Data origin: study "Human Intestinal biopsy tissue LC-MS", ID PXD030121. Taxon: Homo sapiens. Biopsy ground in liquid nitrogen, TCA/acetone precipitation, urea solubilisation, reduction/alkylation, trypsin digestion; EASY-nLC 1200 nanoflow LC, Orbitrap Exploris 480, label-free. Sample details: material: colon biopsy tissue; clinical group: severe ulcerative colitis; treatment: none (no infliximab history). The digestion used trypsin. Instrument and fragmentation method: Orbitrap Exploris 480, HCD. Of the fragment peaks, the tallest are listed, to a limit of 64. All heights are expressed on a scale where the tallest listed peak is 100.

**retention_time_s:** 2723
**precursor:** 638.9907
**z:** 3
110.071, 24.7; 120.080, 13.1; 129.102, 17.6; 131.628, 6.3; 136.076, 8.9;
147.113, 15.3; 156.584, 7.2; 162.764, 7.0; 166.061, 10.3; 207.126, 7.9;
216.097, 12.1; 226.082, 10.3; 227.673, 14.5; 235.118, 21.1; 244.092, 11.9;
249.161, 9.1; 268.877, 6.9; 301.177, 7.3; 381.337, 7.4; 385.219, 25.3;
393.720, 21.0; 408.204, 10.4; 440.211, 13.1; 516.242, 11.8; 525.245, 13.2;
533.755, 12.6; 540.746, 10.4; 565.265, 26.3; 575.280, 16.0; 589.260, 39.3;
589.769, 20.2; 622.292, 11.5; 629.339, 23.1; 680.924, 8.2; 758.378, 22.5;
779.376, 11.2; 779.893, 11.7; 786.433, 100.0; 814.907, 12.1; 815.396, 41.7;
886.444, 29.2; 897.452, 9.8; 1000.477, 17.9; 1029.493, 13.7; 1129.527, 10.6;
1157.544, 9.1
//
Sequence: DRIPFEGANEPDQVSLK
Confidence: 99%
Close rivals: none close
Monoisotopic mass: 1913.9483 Da | Precursor mass error: +1.0 ppm | Explained intensity: 56% | Bond coverage: 8 of 16 | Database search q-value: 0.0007 | Protein: VIP peptides (VIP, P01282) | Neutral mass: 1913.950 Da | Specificity: one end was not made by the enzyme
Fragment matches: imm(F) (120.080) | y1-H2O (129.102) | y1 (147.113) | internal-NE-CO (216.097) | internal-NE-H2O (226.082) | internal-NE (244.092) | b3 (385.219) | y7++ (393.720) | b7++ (408.204) | internal-PDQV (440.211) | b10++ (565.265) | b5 (629.339) | b6 (758.378) | y7 (786.433) | b7 (815.396) | b8 (886.444) | y8-H2O (897.452) | b9 (1000.477) | b10 (1129.527)